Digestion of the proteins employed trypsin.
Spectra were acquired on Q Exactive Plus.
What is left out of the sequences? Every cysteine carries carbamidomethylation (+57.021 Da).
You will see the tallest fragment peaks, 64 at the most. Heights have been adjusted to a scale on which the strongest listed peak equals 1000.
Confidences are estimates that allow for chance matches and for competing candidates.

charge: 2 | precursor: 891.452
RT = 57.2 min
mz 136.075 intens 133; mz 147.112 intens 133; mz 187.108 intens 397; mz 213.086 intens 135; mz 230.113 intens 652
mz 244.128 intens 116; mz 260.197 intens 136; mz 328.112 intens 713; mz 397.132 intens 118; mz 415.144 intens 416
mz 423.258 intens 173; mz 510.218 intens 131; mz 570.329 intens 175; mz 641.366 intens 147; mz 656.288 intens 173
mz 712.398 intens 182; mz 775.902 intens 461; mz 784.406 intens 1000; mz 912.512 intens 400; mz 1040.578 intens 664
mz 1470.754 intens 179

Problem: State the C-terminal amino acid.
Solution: K, that is, lysine.

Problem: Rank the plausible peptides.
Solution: {"DVPDDSIQSLAAFYLK": "99%"}

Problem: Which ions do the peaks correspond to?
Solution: {"imm(Y)": 136.075, "y1": 147.112, "a2": 187.108, "int(PD)": 213.086, "y2": 260.197, "int(PDD)": 328.112, "int(PDDS)": 415.144, "y3": 423.258, "y4": 570.329, "y5": 641.366, "int(PDDSIQ)": 656.288, "y6": 712.398, "y14-17^2+": 775.902, "y14^2+": 784.406, "y8": 912.512, "y9": 1040.578, "y13": 1470.754}

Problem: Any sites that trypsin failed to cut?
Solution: Zero.